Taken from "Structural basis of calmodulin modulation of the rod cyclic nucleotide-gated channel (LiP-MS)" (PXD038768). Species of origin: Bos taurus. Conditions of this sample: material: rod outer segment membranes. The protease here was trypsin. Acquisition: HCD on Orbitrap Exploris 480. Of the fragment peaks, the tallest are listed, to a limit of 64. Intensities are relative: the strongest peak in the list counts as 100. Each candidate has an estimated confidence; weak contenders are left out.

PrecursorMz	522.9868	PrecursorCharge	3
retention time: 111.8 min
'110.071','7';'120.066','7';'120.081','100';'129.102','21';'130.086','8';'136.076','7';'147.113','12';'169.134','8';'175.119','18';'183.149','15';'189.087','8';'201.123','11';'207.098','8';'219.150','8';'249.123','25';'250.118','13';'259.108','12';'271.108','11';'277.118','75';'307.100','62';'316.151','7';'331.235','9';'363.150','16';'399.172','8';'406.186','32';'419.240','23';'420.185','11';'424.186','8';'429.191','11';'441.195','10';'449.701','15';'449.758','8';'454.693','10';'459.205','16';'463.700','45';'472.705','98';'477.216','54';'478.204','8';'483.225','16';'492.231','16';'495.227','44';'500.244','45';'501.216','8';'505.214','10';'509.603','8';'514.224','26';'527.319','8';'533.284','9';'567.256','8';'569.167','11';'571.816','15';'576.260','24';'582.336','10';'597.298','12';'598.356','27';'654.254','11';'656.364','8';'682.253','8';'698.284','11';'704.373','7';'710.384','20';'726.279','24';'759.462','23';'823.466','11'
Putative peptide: AKLDVAPISDIIAIK (likely, 75%)
Observed mass: 1565.939 Da
What each peak is: 129.102 y1-H2O, 130.086 y1-NH3, 147.113 y1, 331.235 y3, 527.319 b5, 598.356 b6, 759.462 y7